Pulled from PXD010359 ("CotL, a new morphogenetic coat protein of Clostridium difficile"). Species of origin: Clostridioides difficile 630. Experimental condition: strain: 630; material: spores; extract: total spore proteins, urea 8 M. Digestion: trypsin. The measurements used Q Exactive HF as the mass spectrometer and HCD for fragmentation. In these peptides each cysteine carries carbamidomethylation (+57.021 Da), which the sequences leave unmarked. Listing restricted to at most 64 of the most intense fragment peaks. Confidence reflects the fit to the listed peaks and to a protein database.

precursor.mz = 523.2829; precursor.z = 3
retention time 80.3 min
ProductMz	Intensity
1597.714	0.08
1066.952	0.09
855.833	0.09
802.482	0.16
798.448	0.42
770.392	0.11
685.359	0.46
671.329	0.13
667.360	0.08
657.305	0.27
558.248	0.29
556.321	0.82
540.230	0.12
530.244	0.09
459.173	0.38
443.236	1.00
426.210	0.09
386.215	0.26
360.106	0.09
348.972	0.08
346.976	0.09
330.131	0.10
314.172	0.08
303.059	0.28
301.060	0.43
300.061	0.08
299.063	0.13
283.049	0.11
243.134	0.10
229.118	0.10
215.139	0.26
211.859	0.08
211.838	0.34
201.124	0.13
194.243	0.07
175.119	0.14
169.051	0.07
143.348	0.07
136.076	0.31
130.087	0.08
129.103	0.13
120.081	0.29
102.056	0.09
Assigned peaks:
  175.12 y1
  386.22 y3
  443.24 y4
  556.32 y5
  685.36 y6
  798.45 y7
  229.12 b2
  459.17 b4
  657.31 b6
  770.39 b7
  426.21 y4-NH3
  667.36 y6-H2O
  540.23 b5-H2O
  201.12 a2
  215.14 internal LE-CO
  243.13 internal LE
  314.17 internal DVV
  330.13 internal DDV
  360.11 internal EDD
  102.06 immonium E
Possible identities: {"VEDDVVILELGPNR": 0.99}
PTMs: none
Elemental formula: C68H114N18O24
Monoisotopic mass: 1566.8253 Da
Mass error: +1.0 ppm
Share of listed intensity explained: 59%
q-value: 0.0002
Organism: Clostridioides difficile
Precursor neutral mass: 1566.827 Da